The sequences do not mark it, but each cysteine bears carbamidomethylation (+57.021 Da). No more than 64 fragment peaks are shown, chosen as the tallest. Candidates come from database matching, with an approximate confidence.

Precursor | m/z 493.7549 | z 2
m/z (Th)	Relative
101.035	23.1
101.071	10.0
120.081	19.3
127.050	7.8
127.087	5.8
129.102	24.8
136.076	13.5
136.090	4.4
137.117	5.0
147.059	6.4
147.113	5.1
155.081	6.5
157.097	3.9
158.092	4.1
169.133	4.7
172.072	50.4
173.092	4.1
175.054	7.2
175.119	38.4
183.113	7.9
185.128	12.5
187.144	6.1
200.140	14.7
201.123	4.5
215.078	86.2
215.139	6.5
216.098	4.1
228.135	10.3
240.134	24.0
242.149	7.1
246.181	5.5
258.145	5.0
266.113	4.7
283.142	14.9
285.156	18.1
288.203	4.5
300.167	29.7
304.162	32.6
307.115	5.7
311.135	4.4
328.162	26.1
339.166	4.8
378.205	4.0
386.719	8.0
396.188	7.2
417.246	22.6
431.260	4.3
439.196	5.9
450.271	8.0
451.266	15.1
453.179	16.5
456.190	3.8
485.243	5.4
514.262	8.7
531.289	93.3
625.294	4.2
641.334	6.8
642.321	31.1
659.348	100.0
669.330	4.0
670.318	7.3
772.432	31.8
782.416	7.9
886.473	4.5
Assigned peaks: y1 at 175.119, y2 at 304.162, y3 at 417.246, y4 at 531.289, y5 at 659.348, y6 at 772.432, y6^2+ at 386.719, y7 at 886.473, b1 at 101.035, b2 at 215.078, b3 at 328.162, y1-17 at 158.092, y4-17 at 514.262, y5-18 at 641.334, y5-17 at 642.321, y6-17^2+ at 378.205, b3-17 at 311.135, b4-17 at 439.196, a3 at 300.167, precursor-17^2+ at 485.243, internal-NL-28 at 200.140, internal-NL at 228.135, internal-LQ at 242.149, imm. Q at 101.071
Assignment: (carb)-GNLQNLER
Chance of being right: 0.99
Other contenders: -
Precursor error: +1.2 ppm; Intensity explained: 62%; Protein match: V-type proton ATPase subunit C 1 (ATP6V1C1, P21283); Location: 148-155; Protein's organism: Homo sapiens; Precursor neutral mass: 985.495 Da; Stretches of unproven order: none

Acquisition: The biological source of the sample is Homo sapiens. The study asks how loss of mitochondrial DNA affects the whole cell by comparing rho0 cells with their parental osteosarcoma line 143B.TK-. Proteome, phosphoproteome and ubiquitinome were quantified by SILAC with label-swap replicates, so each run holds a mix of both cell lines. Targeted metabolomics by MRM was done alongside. Sample conditions: material: cells; strain: 143B.TK- and its rho0 derivative (mixed); method: SILAC labelling, Q Exactive; silac mix: rho0 cells versus parental 143B.TK- cells. The digest was prepared with trypsin. Note that fragmentation was by HCD.